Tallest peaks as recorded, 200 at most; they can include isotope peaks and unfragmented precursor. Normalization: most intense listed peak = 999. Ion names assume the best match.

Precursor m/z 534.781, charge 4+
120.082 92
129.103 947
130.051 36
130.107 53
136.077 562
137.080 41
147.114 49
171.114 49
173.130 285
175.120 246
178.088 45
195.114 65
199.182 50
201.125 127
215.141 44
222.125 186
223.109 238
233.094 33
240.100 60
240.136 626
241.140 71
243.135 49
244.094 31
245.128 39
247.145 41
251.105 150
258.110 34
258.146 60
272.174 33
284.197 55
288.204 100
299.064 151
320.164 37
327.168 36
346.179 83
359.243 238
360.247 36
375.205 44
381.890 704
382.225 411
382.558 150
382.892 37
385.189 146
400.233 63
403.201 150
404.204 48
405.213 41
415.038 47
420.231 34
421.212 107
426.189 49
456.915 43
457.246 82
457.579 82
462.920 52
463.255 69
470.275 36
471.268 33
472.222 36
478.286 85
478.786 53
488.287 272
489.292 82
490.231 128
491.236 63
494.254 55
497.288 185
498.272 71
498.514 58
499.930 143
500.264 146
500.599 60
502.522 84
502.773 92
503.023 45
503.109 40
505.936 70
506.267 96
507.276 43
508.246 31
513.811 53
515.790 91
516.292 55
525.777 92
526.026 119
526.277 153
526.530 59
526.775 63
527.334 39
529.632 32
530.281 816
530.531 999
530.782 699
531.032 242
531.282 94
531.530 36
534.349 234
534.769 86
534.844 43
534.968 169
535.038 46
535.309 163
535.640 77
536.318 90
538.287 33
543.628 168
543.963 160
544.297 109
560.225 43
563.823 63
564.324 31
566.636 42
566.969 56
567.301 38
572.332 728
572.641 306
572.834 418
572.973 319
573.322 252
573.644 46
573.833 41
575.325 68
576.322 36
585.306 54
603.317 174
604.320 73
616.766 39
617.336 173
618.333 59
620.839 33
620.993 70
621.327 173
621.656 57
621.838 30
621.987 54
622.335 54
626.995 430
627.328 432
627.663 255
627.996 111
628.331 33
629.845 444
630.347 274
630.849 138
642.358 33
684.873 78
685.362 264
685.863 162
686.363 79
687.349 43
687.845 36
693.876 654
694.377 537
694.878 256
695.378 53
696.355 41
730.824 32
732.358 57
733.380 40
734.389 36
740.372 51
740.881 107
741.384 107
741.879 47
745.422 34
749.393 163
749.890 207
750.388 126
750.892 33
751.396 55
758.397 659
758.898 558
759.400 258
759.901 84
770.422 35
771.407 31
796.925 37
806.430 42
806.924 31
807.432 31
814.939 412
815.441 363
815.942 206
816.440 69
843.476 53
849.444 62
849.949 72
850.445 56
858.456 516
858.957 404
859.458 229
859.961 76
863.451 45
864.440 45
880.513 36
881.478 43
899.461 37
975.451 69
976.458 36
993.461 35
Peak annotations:
m/z 136.077: Imm-Y
m/z 137.080: Imm-Y isotope
m/z 173.130: int. SL-28
m/z 175.120: y1
m/z 201.125: int. SL
m/z 215.141: int. LE-28
m/z 223.109: int. YS-28
m/z 233.094: int. YS-18
m/z 240.100: int. EQ-18
m/z 240.136: b2-18
m/z 241.140: b2-18 isotope
m/z 243.135: int. LE
m/z 244.094: int. QD
m/z 251.105: int. YS
m/z 258.110: int. EQ
m/z 258.146: b2
m/z 288.204: y2
m/z 359.243: y3
m/z 360.247: y3 isotope
m/z 381.890: y9^3+
m/z 382.225: y9^3+ isotope
m/z 382.558: y9^3+ 2nd isotope
m/z 382.892: y9^3+ 3rd isotope
m/z 403.201: b3-18
m/z 404.204: b3-18 isotope
m/z 420.231: y10^3+
m/z 421.212: b3
m/z 462.920: y11^3+
m/z 463.255: y11^3+ isotope
m/z 470.275: y4-18
m/z 488.287: y4
m/z 489.292: y4 isotope
m/z 490.231: b4-18
m/z 491.236: b4-18 isotope
m/z 502.522: y16^4+
m/z 502.773: y16^4+ isotope
m/z 503.023: y16^4+ 2nd isotope
m/z 505.936: y12^3+
m/z 506.267: y12^3+ isotope
m/z 508.246: b4
m/z 515.790: y8^2+
m/z 516.292: y8^2+ isotope
m/z 527.334: int. IREK
m/z 530.281: p-18^4+
m/z 530.531: p-17^4+
m/z 530.782: p-17^4+ isotope
m/z 531.032: p-17^4+ 2nd isotope
m/z 531.282: p-17^4+ 3rd isotope
m/z 543.628: y13^3+
m/z 543.963: y13^3+ isotope
m/z 544.297: y13^3+ 2nd isotope
m/z 563.823: y9-17^2+
m/z 564.324: y9-17^2+ isotope
m/z 572.332: y9^2+
m/z 572.641: y14^3+
m/z 572.834: y9^2+ isotope
m/z 572.973: y14^3+ isotope
m/z 603.317: b5-18
m/z 604.320: b5-18 isotope
m/z 617.336: y5
m/z 618.333: y5 isotope
m/z 620.839: y10-18^2+
m/z 621.327: b5
m/z 626.995: y15^3+
m/z 627.328: y15^3+ isotope
m/z 627.663: y15^3+ 2nd isotope
m/z 627.996: y15^3+ 3rd isotope
m/z 629.845: y10^2+
m/z 630.347: y10^2+ isotope
m/z 630.849: y10^2+ 2nd isotope
m/z 684.873: y11-18^2+
m/z 685.362: y11-17^2+
m/z 685.863: y11-17^2+ isotope
m/z 686.363: y11-17^2+ 2nd isotope
m/z 687.349: b11-18^2+
m/z 687.845: b11-18^2+ isotope
m/z 693.876: y11^2+
m/z 694.377: y11^2+ isotope
m/z 694.878: y11^2+ 2nd isotope
m/z 695.378: y11^2+ 3rd isotope
m/z 696.355: b11^2+
m/z 732.358: b6-18
m/z 745.422: y6
m/z 749.393: y12-18^2+
m/z 749.890: y12-17^2+
m/z 750.388: y12-17^2+ isotope
m/z 750.892: y12-17^2+ 2nd isotope
m/z 751.396: y12-17^2+ 3rd isotope
m/z 758.397: y12^2+
m/z 758.898: y12^2+ isotope
m/z 759.400: y12^2+ 2nd isotope
m/z 759.901: y12^2+ 3rd isotope
m/z 806.430: y13-17^2+
m/z 814.939: y13^2+
m/z 815.441: y13^2+ isotope
m/z 815.942: y13^2+ 2nd isotope
m/z 816.440: y13^2+ 3rd isotope
m/z 849.444: y14-18^2+
m/z 849.949: y14-17^2+
m/z 850.445: y14-17^2+ isotope
m/z 858.456: y14^2+
m/z 858.957: y14^2+ isotope
m/z 859.458: y14^2+ 2nd isotope
m/z 859.961: y14^2+ 3rd isotope
m/z 975.451: b8-18
m/z 976.458: b8-18 isotope
m/z 993.461: b8
Putative IDs:
- EKYSLEQDIREKEEAIR, probability 99%
PTMs: none
Monoisotopic mass: 2135.0859 Da
Intensity explained: 75%
Cleavages seen: 15 of 16
Protein: Epidermal growth factor receptor substrate 15-like 1 (EPS15L1, Q9UBC2)
Residues: 399-415

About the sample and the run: Sample source (organism): Homo sapiens. The digest was prepared with trypsin. For these spectra the fragmentation method was HCD.